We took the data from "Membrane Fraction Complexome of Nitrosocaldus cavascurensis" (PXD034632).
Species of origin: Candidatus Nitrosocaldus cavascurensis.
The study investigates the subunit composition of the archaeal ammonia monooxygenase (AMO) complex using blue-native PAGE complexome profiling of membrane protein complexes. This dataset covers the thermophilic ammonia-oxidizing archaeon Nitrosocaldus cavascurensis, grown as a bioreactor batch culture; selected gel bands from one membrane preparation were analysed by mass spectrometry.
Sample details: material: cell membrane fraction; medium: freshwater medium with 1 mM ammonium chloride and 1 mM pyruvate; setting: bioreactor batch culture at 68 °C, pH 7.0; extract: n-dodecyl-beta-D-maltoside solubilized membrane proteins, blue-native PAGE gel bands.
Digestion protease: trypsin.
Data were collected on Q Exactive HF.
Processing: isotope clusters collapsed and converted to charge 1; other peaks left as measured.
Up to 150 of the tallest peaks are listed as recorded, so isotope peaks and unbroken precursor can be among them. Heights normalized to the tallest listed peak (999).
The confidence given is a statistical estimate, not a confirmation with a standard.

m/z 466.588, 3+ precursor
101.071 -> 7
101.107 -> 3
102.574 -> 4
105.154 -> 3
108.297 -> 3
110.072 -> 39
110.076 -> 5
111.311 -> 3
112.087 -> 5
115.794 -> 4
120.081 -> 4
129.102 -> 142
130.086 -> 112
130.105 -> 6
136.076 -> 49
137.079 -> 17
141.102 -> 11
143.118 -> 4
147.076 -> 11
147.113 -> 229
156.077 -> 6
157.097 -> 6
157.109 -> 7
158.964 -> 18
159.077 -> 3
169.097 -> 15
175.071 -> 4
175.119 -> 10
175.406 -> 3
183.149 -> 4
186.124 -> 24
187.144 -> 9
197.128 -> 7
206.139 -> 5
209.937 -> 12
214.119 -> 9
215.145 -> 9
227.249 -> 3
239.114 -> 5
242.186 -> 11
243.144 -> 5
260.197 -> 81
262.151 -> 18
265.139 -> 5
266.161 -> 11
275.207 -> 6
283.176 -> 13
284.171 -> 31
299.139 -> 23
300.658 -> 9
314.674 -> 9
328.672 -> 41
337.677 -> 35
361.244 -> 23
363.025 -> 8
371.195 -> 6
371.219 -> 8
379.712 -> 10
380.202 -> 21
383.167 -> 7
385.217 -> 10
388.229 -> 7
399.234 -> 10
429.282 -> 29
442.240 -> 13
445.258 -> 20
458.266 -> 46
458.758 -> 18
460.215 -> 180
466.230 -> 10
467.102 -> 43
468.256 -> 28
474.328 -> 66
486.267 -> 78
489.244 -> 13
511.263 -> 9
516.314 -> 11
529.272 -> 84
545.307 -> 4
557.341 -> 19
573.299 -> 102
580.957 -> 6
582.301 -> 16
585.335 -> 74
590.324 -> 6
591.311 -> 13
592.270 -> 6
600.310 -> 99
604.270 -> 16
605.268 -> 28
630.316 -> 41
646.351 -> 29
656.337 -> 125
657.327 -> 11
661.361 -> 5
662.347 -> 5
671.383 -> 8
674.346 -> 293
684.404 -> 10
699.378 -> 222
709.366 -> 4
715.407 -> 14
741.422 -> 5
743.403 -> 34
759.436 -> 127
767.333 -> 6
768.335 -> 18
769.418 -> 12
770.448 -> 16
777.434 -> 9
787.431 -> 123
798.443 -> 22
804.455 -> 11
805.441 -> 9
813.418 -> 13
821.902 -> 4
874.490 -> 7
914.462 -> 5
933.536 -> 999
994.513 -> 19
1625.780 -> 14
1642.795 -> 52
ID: REISVNVASGTHK [confident, 99%]
Modified residues: none; Molecular formula: C58H100N20O20; Calculated mass: 1396.7423 Da; Bonds covered: 10 of 12; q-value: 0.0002; Protein: ABC transporter ATP-binding protein (NCAV_1275, A0A2K5AS24); Position in protein: 250-262; Taxon: Candidatus Nitrosocaldus
Ion assignments:
y1	147.11
y2	284.17
y3	385.22
y4	442.24
y5	529.27
y5²⁺	265.14
y6	600.31
y6²⁺	300.66
y8	813.42
b3	399.23
b4	486.27
b5	585.34
b6	699.38
b7	798.44
y1-H2O	129.10
y1-NH3	130.09
y2-H2O	266.16
y5-H2O	511.26
y6-H2O	582.30
b4-H2O	468.26
a5	557.34
a6	671.38
a7	770.45
internal-SGTH	383.17
imm K	101.11
imm H	110.07
imm R-NH3	112.09
y1-H2O iso1	130.11